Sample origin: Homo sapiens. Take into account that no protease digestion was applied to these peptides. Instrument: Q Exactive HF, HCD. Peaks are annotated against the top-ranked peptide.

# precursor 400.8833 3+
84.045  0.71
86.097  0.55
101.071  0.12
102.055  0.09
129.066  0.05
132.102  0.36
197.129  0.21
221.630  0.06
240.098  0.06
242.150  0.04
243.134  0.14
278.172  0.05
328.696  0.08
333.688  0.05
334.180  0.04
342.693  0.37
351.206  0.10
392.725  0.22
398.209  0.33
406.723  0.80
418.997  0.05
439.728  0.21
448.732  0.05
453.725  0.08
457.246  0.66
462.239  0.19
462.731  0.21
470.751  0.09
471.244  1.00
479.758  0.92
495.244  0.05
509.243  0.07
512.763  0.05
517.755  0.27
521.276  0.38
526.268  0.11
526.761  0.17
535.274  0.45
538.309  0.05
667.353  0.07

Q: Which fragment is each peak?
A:
imm. E-H2O: 84.05
imm. L/I: 86.10
imm. Q: 101.07
imm. E: 102.06
y1: 132.10
b3++: 221.63
y2-H2O: 242.15
y2-NH3: 243.13
b4++: 278.17
b5-H2O++: 333.69
b5-NH3++: 334.18
b5++: 342.69
b6-NH3++: 398.21
b6++: 406.72
b7-H2O++: 462.24
b7-NH3++: 462.73
b7++: 471.24
b8-H2O++: 526.27
b8-NH3++: 526.76
b8++: 535.27
b4-NH3: 538.31
b5-NH3: 667.35

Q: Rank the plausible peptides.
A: RERLEQEQL
Conf.: confident, 99%

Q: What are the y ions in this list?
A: y1.